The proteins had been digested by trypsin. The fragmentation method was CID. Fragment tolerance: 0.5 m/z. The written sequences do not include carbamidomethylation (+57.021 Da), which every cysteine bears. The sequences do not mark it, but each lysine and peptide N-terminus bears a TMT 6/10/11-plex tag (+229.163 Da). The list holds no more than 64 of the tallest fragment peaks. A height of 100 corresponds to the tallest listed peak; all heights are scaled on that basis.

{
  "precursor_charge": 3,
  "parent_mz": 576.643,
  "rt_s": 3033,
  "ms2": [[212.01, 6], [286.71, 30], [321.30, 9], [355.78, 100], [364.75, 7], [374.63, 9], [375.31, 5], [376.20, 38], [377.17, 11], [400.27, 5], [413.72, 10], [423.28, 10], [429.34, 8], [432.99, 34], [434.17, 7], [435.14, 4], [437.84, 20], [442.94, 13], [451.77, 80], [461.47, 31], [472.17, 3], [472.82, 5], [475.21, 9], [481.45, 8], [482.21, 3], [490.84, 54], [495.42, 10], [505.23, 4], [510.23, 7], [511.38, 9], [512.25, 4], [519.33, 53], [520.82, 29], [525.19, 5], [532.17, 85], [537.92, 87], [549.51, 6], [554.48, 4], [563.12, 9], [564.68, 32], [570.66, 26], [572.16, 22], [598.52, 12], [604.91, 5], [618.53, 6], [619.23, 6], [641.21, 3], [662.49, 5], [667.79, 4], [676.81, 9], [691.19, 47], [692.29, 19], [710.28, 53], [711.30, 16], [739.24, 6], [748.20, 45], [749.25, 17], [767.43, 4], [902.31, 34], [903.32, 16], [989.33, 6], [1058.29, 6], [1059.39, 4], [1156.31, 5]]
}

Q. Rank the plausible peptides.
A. AVYQGPGSS[+79.9663]PVK
Match confidence: 99%
Other contenders: none

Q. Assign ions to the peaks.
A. 451.77 -> b7++, 490.84 -> y7++, 519.33 -> y8++, 691.19 -> b4, 748.20 -> b5, 376.20 -> y1, 902.31 -> b7, 286.71 -> y3++, 570.66 -> prec-H2O+++, 572.16 -> y3, 692.29 -> b4 13C, 749.25 -> b5 13C, 903.32 -> b7 13C, 377.17 -> y1 13C, 423.28 -> b6++, 495.42 -> b8++, 413.72 -> y5++, 475.21 -> y2, 676.81 -> b11++, 374.63 -> b5++, 563.12 -> b3, 321.30 -> y4-H3PO4++, 510.23 -> y8-H2O++, 364.75 -> y5-H3PO4++, 739.24 -> y4, 989.33 -> b8, 1058.29 -> b9-H3PO4, 400.27 -> b2, 1156.31 -> b9, 667.79 -> b11-H2O++, 1059.39 -> b9-H3PO4 13C, 641.21 -> y4-H3PO4

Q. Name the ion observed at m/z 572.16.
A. m/z 572.16, ion y3, the last 3 residues (PVK), charge 1+.